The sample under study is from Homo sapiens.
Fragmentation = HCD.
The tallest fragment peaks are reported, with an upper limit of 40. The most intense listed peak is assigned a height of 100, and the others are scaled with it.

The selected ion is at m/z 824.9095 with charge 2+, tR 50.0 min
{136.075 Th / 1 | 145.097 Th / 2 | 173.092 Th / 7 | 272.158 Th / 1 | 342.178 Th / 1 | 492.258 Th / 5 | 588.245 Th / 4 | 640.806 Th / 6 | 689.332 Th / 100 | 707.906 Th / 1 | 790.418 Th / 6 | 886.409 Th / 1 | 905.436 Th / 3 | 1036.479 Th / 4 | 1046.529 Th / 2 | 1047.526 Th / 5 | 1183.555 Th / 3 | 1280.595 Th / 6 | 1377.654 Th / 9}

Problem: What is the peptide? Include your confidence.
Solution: TAVPPFMDGLQPGYR (secure)

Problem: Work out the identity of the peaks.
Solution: immonium Y (136.075), a2 (145.097), b2 (173.092), b3 (272.158), internal PPF (342.178), y4 (492.258), internal PPFMD (588.245), y11^2+ (640.806), y12^2+ (689.332), y7 (790.418), y8 (905.436), y9 (1036.479), y10 (1183.555), y11 (1280.595), y12 (1377.654)

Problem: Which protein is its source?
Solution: Protein shisa-2 homolog (SHISA2, Q6UWI4), residues 260 to 274.

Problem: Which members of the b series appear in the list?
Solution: b2 and b3.